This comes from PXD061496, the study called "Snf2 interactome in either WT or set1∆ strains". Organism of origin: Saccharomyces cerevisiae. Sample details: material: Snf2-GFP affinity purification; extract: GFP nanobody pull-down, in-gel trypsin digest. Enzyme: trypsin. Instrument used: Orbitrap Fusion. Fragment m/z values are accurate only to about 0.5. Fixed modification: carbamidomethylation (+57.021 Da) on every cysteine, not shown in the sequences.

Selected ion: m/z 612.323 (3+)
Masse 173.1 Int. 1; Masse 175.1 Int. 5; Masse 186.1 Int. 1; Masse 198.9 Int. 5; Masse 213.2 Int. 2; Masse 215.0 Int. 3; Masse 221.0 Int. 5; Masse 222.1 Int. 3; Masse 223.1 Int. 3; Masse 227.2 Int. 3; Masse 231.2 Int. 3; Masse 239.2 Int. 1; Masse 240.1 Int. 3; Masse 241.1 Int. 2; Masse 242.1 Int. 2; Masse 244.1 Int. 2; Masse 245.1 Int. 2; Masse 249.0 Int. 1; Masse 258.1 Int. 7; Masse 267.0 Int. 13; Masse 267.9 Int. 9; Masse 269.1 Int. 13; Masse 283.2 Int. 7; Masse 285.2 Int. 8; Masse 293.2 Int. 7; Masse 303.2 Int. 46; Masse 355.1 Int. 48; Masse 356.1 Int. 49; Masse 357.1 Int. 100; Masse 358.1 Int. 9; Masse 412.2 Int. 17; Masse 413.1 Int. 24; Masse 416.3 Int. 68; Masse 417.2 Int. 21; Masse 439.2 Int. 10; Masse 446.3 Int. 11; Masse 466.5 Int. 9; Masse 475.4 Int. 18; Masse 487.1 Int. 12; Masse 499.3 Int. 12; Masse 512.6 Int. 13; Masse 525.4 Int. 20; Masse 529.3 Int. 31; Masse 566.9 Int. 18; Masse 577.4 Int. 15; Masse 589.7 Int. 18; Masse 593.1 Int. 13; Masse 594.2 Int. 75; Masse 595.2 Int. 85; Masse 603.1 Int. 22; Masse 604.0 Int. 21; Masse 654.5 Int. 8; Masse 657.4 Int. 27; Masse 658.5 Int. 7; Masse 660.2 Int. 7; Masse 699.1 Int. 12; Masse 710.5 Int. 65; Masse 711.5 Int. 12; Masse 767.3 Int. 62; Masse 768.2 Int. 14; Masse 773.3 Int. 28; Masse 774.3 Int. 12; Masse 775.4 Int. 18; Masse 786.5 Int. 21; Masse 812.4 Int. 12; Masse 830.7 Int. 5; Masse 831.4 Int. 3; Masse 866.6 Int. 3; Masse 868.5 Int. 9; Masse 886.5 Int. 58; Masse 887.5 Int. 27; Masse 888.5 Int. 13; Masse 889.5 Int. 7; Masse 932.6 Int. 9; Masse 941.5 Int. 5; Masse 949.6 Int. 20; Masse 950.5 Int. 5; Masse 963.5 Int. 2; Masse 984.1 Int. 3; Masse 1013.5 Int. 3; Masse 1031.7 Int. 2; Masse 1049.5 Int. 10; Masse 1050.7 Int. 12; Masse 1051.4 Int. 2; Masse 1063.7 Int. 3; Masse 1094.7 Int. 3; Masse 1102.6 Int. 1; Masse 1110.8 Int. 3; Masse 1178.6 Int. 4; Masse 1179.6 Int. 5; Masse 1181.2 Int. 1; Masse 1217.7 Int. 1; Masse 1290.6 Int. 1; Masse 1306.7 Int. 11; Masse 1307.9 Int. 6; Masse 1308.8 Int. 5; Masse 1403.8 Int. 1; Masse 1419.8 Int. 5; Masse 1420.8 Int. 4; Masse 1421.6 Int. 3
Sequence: (fo)-KADTDTLLYEQIIQR
How sure: 70%
Not ruled out: KADT(fo)DTLLYEQIIQR - 15%
Same sequence; the site is what is uncertain.
Protein: SWI/SNF chromatin-remodeling complex subunit SNF5 (SNF5, P18480)
Position in protein: 331-345
Neutral mass: 1833.947 Da
Peak labels (best match): y3 (416.3), b12²⁺ (710.5), b13²⁺ (767.3), b8 (886.5), y2 (303.2), y4 (529.3), b7 (773.3), b8 iso1 (887.5), y5 (657.4), y6 (786.5), y3 iso1 (417.2), y7 (949.6), b9²⁺ (525.4), y7²⁺ (475.4), b10²⁺ (589.7), b7 iso1 (774.3), b11 (1306.7), b9 (1049.5), y2-H2O (285.2), y5 iso1 (658.5), b6 (660.2), b11 iso1 (1307.9), b12 (1419.8), y1 (175.1), y7 iso1 (950.5), b10 (1178.6), b12 iso1 (1420.8)